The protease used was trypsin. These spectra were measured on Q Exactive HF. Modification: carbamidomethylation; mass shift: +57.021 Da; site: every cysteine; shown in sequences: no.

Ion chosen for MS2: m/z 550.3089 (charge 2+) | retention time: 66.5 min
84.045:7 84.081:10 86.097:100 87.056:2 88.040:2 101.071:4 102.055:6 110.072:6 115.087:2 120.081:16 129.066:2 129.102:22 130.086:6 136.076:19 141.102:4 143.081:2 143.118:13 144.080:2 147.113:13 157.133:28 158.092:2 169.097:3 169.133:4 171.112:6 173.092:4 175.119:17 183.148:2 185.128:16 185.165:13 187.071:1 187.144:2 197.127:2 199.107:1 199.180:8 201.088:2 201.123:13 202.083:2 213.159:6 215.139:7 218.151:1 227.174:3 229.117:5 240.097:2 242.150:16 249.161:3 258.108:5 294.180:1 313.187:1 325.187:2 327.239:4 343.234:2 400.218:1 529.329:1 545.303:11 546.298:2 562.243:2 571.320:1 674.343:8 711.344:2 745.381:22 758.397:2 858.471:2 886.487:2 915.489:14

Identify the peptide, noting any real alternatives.
ALGIAEGALER 99%

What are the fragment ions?
175.12: y1
545.30: y5
674.34: y6
745.38: y7
858.47: y8
915.49: y9
185.13: b2
242.15: b3
158.09: y1-NH3
400.22: y3-NH3
157.13: a2
101.07: internal GA-CO
129.07: internal GA
143.12: internal LG-CO
171.11: internal LG
173.09: internal AE-CO
187.07: internal EG
201.09: internal AE
240.10: internal AEG-H2O
258.11: internal AEG
84.05: immonium E-H2O
86.10: immonium L/I
102.06: immonium E
546.30: y5 13C

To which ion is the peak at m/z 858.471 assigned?
m/z 858.471: y8, the last 8 residues (IAEGALER), charge 1+.

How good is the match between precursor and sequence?
That is an error of -0.1 ppm, since the calculated m/z is 550.3089.